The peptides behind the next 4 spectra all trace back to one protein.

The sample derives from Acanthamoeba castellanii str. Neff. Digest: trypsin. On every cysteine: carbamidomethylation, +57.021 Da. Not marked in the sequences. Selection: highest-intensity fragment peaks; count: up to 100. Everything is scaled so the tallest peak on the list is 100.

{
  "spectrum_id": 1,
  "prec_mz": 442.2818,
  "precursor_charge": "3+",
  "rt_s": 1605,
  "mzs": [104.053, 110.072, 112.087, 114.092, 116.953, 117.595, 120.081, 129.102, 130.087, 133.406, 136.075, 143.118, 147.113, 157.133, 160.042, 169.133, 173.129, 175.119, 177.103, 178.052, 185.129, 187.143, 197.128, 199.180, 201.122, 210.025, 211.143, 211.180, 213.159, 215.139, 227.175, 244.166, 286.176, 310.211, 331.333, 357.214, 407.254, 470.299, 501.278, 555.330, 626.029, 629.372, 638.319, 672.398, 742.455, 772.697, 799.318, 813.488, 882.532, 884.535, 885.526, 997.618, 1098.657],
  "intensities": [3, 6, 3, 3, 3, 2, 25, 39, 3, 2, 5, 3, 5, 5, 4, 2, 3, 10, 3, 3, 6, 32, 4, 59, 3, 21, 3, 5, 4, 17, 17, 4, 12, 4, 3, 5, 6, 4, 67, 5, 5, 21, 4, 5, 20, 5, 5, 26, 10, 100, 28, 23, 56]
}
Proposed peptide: ILTLAALKPQTR (secure, 99%)
Labelled peaks: 112.09 -> immonium R-NH3, 157.13 -> int(LA-CO), 175.12 -> y1, 185.13 -> int(LA), 187.14 -> int(LT-CO), 197.13 -> int(LT-H2O), 199.18 -> a2, 215.14 -> int(LT), 227.18 -> b2, 286.18 -> int(TLA), 310.21 -> b3-H2O, 357.21 -> int(TLAA), 407.25 -> y7++, 501.28 -> y4, 629.37 -> y5, 742.46 -> y6, 813.49 -> y7, 884.54 -> y8, 997.62 -> y9, 1098.66 -> y10

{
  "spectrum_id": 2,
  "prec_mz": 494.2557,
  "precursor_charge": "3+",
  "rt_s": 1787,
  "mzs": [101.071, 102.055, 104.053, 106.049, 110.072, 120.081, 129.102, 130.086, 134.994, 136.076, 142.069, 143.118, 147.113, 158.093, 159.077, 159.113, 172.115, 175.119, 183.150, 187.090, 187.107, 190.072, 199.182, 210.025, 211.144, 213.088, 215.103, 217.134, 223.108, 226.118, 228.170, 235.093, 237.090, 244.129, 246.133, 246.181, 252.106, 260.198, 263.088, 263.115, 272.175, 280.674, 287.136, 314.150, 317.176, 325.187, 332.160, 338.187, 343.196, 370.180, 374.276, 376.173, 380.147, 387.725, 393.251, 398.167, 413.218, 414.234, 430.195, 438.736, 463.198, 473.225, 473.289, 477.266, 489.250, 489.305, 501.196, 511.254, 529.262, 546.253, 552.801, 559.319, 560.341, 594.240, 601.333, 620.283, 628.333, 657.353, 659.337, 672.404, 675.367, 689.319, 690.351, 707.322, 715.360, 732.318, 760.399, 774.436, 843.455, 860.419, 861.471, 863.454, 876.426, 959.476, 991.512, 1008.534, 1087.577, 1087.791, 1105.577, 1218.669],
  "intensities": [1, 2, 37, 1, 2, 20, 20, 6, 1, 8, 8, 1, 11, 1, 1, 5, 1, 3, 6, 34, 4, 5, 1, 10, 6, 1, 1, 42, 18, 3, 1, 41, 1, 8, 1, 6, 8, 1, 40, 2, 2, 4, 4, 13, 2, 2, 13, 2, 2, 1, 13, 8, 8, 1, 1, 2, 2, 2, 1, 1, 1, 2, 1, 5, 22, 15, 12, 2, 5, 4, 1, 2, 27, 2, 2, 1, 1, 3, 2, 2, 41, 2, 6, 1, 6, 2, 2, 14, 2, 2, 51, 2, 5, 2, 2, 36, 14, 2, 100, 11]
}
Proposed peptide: MMLPFSVDAN[+0.9840]KVK (secure, 99%)
Labelled peaks: 104.05 -> immonium M, 120.08 -> immonium F, 129.10 -> y1-H2O, 130.09 -> y1-NH3, 147.11 -> y1, 159.11 -> int(SV-CO), 183.15 -> int(LP-CO), 187.11 -> int(SV), 211.14 -> int(LP), 215.10 -> int(VD), 228.17 -> y2-H2O, 235.09 -> a2, 244.13 -> int(N[+0.9840]K), 246.18 -> y2, 263.09 -> b2, 280.67 -> y5++, 314.15 -> int(PFS-H2O), 332.16 -> int(PFS), 338.19 -> y6++, 343.20 -> int(N[+0.9840]KV), 374.28 -> y3, 376.17 -> b3, 387.73 -> y7++, 414.23 -> int(AN[+0.9840]KV), 430.20 -> int(DAN[+0.9840]K), 473.23 -> b4, 489.25 -> int(MLPF), 489.31 -> y4, 546.25 -> int(PFSVD), 560.34 -> y5, 601.33 -> y11-NH3++, 657.35 -> y6-H2O, 675.37 -> y6, 689.32 -> b6-H2O, 707.32 -> b6, 774.44 -> y7, 843.46 -> y8-H2O, 861.47 -> y8, 991.51 -> y9-NH3, 1008.53 -> y9, 1087.58 -> y10-H2O, 1218.67 -> y11

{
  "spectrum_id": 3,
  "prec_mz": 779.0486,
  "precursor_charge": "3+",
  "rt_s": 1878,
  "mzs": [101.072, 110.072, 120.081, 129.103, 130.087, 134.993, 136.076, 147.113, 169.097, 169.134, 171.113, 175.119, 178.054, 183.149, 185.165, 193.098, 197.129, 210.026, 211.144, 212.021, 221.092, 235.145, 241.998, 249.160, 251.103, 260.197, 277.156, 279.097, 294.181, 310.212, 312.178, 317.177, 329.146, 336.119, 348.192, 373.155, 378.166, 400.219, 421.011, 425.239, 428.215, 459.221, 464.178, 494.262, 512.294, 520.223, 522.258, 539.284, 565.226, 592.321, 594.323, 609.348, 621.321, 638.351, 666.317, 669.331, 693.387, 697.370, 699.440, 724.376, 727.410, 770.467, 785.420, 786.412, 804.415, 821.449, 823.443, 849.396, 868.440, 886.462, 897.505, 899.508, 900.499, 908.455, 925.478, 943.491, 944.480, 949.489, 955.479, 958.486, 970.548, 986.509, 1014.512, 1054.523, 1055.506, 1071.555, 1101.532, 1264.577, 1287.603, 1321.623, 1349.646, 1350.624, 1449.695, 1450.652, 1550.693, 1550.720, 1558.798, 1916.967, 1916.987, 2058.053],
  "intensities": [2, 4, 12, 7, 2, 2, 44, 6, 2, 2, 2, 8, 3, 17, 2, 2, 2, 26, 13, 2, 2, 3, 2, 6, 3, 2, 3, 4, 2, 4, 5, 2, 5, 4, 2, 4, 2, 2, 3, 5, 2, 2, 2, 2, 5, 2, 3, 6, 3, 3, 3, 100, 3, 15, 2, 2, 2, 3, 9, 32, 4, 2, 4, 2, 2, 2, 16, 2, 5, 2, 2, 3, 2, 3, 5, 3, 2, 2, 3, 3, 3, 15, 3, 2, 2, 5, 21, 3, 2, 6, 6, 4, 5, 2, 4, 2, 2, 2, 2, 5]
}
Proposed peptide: PIVDNVFTGAGYDYVDPSLHR (secure, 99%)
Labelled peaks: 110.07 -> immonium H, 120.08 -> immonium F, 136.08 -> immonium Y, 175.12 -> y1, 183.15 -> a2, 193.10 -> int(GY-CO), 211.14 -> b2, 221.09 -> int(GY), 251.10 -> int(YD-CO), 279.10 -> int(YD), 310.21 -> b3, 312.18 -> y2, 329.15 -> int(VDN), 336.12 -> int(GYD), 348.19 -> int(VFT), 378.17 -> int(DYV), 425.24 -> b4, 428.22 -> int(VDNV), 512.29 -> y4, 522.26 -> b5-NH3, 539.28 -> b5, 592.32 -> y5-NH3, 609.35 -> y5, 621.32 -> b6-NH3, 638.35 -> b6, 724.38 -> y6, 785.42 -> b7, 823.44 -> y7, 849.40 -> y15++, 886.46 -> b8, 925.48 -> b9-H2O, 943.49 -> b9, 986.51 -> y8, 1054.52 -> b11-NH3, 1071.56 -> b11, 1101.53 -> y9, 1321.62 -> y11, 1349.65 -> b13, 1550.72 -> y14

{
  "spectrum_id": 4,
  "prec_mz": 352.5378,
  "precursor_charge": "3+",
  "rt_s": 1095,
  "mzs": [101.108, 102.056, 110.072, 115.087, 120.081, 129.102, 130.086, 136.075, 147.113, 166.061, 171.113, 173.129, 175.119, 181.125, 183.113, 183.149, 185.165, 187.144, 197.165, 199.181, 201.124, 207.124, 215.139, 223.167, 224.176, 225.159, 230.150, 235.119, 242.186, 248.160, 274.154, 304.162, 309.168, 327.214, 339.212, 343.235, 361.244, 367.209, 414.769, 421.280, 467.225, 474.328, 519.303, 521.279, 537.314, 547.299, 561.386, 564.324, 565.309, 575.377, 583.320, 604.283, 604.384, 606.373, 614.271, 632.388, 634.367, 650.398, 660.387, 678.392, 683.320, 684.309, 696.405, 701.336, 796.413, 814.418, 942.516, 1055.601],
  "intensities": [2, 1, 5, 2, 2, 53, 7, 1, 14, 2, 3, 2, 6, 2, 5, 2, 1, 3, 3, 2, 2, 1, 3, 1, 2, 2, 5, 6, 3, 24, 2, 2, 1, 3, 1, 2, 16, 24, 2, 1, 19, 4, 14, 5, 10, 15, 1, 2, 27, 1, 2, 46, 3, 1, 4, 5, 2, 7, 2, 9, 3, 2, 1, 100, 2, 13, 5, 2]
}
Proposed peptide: LKLPHYER (secure, 99%)
Labelled peaks: 101.11 -> immonium K, 102.06 -> immonium E, 110.07 -> immonium H, 136.08 -> immonium Y, 175.12 -> y1, 224.18 -> b2-H2O, 225.16 -> b2-NH3, 242.19 -> b2, 304.16 -> y2, 467.23 -> y3, 604.28 -> y4, 683.32 -> y5-H2O, 684.31 -> y5-NH3, 701.34 -> y5, 796.41 -> y6-H2O, 814.42 -> y6, 942.52 -> y7, 1055.60 -> precursor

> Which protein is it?
Hsp20/alpha crystallin superfamily protein (ACA1_209250, L8GZP5).

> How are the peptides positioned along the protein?
PIVDNVFTGAGYDYVDPSLHR (7-27), LKLPHYER (249-256), ILTLAALKPQTR (305-316), MMLPFSVDANKVK (337-349).

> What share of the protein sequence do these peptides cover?
13% (54 of 414 residues).